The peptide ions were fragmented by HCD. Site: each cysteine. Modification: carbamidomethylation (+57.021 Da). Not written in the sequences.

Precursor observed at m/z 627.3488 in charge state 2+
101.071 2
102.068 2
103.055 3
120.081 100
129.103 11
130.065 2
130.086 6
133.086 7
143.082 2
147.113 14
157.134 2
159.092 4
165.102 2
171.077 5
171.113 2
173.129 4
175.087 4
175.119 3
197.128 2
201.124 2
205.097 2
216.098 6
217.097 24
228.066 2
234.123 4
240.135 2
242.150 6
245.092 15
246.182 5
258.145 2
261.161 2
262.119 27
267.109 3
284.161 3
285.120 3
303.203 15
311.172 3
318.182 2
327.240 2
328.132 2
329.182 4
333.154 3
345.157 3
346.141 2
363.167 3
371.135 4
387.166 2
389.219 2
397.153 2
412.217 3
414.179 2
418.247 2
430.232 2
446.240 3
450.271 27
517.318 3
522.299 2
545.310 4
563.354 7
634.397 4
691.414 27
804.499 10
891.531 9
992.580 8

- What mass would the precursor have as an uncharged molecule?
  That works out to 1252.683 Da: (m/z − 1.00728) × 2.

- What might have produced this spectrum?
  FNTSLGAIFGVK
ID confidence: almost certain, 99%

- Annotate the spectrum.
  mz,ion
120.081,immonium F
691.414,y7
262.119,b2
450.271,y4
303.203,y3
245.092,b2-NH3
147.113,y1
129.103,y1-H2O
804.499,y8
891.531,y9
992.580,y10
563.354,y5
130.086,y1-NH3
242.150,int(LGA)
216.098,int(NT)
246.182,y2
234.123,a2
329.182,int(SLGA)
634.397,y6
173.129,int(SL-CO)
363.167,b3
345.157,b3-H2O
318.182,int(IFG)
201.124,int(SL)
389.219,int(GAIF)
240.135,int(SLG-H2O)
261.161,int(IF)
205.097,int(FG)
171.113,int(LG)
258.145,int(SLG)
346.141,b3-NH3

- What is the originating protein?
  Sulfide:quinone oxidoreductase, mitochondrial (SQOR, Q9Y6N5), residues 229 to 240.

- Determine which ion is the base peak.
  mz=120.081; ion=immonium F; description=the immonium ion of phenylalanine

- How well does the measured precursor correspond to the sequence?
  theoretical_mz=627.3481; error=+1.2 ppm.

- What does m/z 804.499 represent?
  What appears at m/z 804.499 is y8, namely the last 8 residues (LGAIFGVK), charge 1+.